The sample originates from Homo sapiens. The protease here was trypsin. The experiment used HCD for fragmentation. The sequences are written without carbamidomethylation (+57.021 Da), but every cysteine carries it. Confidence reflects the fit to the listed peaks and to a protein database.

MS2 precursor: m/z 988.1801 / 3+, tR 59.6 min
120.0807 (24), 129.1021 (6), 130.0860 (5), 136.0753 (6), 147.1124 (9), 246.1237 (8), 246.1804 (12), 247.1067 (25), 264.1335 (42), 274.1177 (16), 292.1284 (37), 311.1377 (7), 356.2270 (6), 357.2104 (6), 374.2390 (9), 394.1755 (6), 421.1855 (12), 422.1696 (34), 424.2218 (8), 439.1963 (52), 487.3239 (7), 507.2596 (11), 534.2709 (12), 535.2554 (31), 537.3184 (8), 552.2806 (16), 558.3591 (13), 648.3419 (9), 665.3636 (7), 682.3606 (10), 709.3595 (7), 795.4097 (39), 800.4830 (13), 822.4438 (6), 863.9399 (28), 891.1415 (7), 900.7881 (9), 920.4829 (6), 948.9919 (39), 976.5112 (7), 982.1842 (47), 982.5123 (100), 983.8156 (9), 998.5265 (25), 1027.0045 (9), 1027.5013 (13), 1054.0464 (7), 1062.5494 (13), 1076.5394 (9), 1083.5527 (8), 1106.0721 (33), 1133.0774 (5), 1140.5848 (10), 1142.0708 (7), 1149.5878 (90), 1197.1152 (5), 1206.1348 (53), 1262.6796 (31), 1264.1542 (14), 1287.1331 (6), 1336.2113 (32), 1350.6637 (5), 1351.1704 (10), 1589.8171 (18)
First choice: QYFLLSSQVGLHPEYREDLEALQVK (99%)
Mods: none
Chemical formula: C135H208N34O41
Bond coverage: 18 of 24
Protein: Exostosin-2 (EXT2, Q93063)
Observed mass: 2961.518 Da
Residues whose order the peaks leave open: Q1-Y2, P13-E14, Y15-D18, L19-E20
Matched peaks:
120.0807 24 imm(F)
129.1021 6 y1-H2O
130.0860 5 y1-NH3
136.0753 6 imm(Y)
147.1124 9 y1
246.1237 8 ?
246.1804 12 y2
247.1067 25 ?
264.1335 42 a2
274.1177 16 b2-H2O
292.1284 37 b2
311.1377 7 internal YF
356.2270 6 y3-H2O
357.2104 6 y3-NH3
374.2390 9 y3
394.1755 6 ?
421.1855 12 b3-H2O
422.1696 34 b3-NH3
424.2218 8 internal YFL
439.1963 52 b3
487.3239 7 y4
507.2596 11 ?
534.2709 12 b4-H2O
535.2554 31 b4-NH3
537.3184 8 ?
552.2806 16 b4
558.3591 13 y5
648.3419 9 b5-NH3
665.3636 7 b5
682.3606 10 y11++
709.3595 7 ?
795.4097 39 y13++
800.4830 13 y7
822.4438 6 ?
863.9399 28 y14++
891.1415 7 y23+++
900.7881 9 ?
920.4829 6 y15++
948.9919 39 y16++
976.5112 7 ?
982.1842 47 prec-H2O+++
982.5123 100 prec-NH3+++
983.8156 9 ?
998.5265 25 y17++
1027.0045 9 ?
1027.5013 13 ?
1054.0464 7 y18-NH3++
1062.5494 13 y18++
1076.5394 9 ?
1083.5527 8 ?
1106.0721 33 y19++
1133.0774 5 ?
1140.5848 10 y20-H2O++
1142.0708 7 ?
1149.5878 90 y20++
1197.1152 5 y21-H2O++
1206.1348 53 y21++
1262.6796 31 y22++
1264.1542 14 ?
1287.1331 6 ?
1336.2113 32 y23++
1350.6637 5 b23-NH3++
1351.1704 10 b23-NH3++ M+1
1589.8171 18 y13